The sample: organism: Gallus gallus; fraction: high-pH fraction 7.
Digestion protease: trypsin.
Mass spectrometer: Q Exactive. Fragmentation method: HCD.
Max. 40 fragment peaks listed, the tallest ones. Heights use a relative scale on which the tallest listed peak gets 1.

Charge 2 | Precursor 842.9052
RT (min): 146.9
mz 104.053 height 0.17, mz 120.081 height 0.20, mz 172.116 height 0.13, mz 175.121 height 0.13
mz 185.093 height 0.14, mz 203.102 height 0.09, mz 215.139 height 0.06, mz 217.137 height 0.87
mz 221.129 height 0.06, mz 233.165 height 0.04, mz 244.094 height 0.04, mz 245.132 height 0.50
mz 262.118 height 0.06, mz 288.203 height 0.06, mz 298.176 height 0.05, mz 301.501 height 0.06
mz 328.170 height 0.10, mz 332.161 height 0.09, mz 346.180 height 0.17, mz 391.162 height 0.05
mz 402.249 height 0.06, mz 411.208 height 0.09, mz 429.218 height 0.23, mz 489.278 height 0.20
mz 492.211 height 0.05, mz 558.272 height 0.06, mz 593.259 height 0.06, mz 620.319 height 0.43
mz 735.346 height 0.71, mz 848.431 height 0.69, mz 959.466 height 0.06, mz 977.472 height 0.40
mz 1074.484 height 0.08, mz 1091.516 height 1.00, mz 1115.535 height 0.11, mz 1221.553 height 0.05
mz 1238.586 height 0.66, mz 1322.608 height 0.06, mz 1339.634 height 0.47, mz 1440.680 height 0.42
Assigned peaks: imm. M (104.05); imm. F (120.08); y1 (175.12); internal TT-H2O (185.09); internal TT (203.10); internal LT (215.14); a2 (217.14); internal NE (244.09); b2 (245.13); internal FN (262.12); y2 (288.20); b3-H2O (328.17); b3 (346.18); internal FNE (391.16); y3 (402.25); b4-H2O (429.22); y4 (489.28); internal TFNE (492.21); y5 (620.32); y6 (735.35); y7 (848.43); y8-H2O (959.47); y8 (977.47); y9-NH3 (1074.48); y9 (1091.52); y10-NH3 (1221.55); y10 (1238.59); y11-NH3 (1322.61); y11 (1339.63); y12 (1440.68)
Assignment: MLTTFNEIDMSNIR
Reliability: 99%
Mods: none | Error: -0.1 ppm | Explained intensity: 92% | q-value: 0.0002 | Neutral mass: 1683.796 Da | Termini: one end was not made by the enzyme